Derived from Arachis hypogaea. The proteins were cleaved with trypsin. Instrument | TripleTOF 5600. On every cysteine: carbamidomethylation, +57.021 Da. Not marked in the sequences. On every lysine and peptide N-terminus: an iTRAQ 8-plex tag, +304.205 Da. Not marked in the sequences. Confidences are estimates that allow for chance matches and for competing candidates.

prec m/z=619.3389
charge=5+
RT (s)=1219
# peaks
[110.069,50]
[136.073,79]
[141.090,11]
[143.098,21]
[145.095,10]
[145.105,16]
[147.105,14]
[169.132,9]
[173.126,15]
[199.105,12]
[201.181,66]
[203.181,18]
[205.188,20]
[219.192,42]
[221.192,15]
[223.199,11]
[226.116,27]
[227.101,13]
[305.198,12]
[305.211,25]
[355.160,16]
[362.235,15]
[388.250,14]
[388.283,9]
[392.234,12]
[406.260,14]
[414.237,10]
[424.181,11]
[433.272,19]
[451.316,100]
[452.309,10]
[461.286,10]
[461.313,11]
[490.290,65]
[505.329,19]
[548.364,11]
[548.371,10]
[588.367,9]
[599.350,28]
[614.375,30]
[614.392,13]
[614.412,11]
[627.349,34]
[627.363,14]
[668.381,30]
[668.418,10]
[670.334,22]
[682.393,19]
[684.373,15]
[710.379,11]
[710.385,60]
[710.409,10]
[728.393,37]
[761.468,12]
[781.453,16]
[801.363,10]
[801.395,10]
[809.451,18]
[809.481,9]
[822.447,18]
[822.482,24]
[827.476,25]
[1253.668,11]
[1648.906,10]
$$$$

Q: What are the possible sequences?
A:
#1 GAGHTVPEYKPQESLEFYK, 99%

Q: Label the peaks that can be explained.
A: 451.316 [y1], 136.073 [imm. Y], 490.290 [b3], 710.385 [b5-H2O], 110.069 [imm. H], 728.393 [b5], 627.349 [b4], 614.375 [y2], 599.350 [a4], 226.116 [int. PQ], 305.211 [cleaved tag], 827.476 [b6], 433.272 [b2], 809.451 [b6-H2O], 355.160 [int. PQE], 362.235 [b1], 227.101 [int. PE], 199.105 [int. PE-CO], 414.237 [b6++], 1648.906 [b10]